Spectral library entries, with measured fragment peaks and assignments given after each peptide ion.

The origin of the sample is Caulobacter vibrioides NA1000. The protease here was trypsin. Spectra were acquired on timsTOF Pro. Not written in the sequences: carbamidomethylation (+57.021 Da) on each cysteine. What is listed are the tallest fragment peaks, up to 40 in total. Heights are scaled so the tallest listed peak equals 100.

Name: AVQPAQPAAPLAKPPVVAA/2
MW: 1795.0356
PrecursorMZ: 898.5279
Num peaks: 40
211.1096 13
298.1635 8
299.1705 6 b(3)
396.2307 6 b(4)
411.2862 6
412.2084 8
427.2310 8
429.2416 21
480.2276 5
484.2950 10
553.3320 23 y(6)
556.1691 6
580.3448 6
595.3174 19 b(6)
596.3308 14
604.2521 6
606.8668 11
665.3923 8 y(14) 2+
672.3748 7
705.4222 8
740.9294 8 y(16)-NH3 2+
764.6284 6
768.9518 6 b(16) 2+
804.9707 8 y(17)-NH3 2+
813.4797 6 y(17) 2+
819.4885 9
834.4562 10 b(9)
835.4393 21
853.9960 6 b(18) 2+
855.5098 6
878.8432 7
878.8666 6
900.8736 40
962.5974 23 y(10)
1012.4810 6
1012.9849 11
1029.4763 10
1201.7379 46 y(13)
1497.8781 76 y(16)
1796.0288 100 prec
Assignment confidence: 99%

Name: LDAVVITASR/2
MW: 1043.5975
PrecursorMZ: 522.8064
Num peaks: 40
201.1214 3 a(2)
229.1158 16 b(2)
266.1488 3
270.1082 3
286.1369 7 int DAV
298.1362 3
300.1524 16 b(3)
300.1623 8
333.1841 4 y(3)
354.2079 4
354.6826 4
371.2266 10 a(4)
386.2106 5
399.2238 16 b(4)
417.2029 3 y(4)-NH3
425.2692 3
434.2332 22 y(4)
489.2754 3
498.3078 3
514.2660 7
514.7906 3
530.2894 6 y(5)-NH3
538.2764 3
547.3176 83 y(5)
590.3168 8
646.3880 100 y(6)
646.4157 8
688.3586 3
745.4550 9 y(7)
745.4816 4
758.4098 9
758.4158 6
759.4476 3
816.4926 31 y(8)
832.4182 3
845.4273 8
846.4542 3
917.4766 4
931.5259 16 y(9)
933.4832 5
Assignment confidence: 99%

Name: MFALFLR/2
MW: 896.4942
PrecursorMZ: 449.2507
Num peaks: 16
246.1492 39
288.1997 20 y(2)
303.1553 14
332.1952 24 int FAL
351.1545 19
377.7618 25
418.2392 56 y(3)-NH3
548.3506 34 y(4)
571.3301 9
601.3817 14
619.3918 100 y(5)
623.4153 8
716.4247 14
751.4406 11
766.4513 10 y(6)
767.4543 40
Assignment confidence: 98%

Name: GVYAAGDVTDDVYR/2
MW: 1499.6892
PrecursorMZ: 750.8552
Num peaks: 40
271.1779 4
299.1707 2
306.1448 3 int YAA
315.1182 4
315.1266 3 int AAGD
315.1632 3
320.1566 35 b(3)
338.1788 7 y(2)
343.1598 6 int AGDV
363.1656 6 int YAAG
363.1982 8 a(4)
391.1940 31 b(4)
414.1957 4
416.2028 6
434.2395 16 a(5)
437.2510 3 y(3)
462.2336 18 b(5)
478.1998 5
491.2590 4
552.2698 9 y(4)
562.6616 3
563.2485 5
591.2737 9 y(11) 2+
664.2949 3 y(12)-NH3 2+
667.2988 18 y(5)
715.3345 3 b(8)-H2O
728.3337 2
733.3480 4 b(8)
768.3487 48 y(6)
768.3800 4
770.3750 2
867.4168 30 y(7)
982.4471 21 y(8)
1021.4505 3 y(9)-H2O
1039.4686 100 y(9)
1110.5034 90 y(10)
1181.5452 44 y(11)
1344.6041 27 y(12)
1344.6154 6
1482.6783 15
Assignment confidence: 99%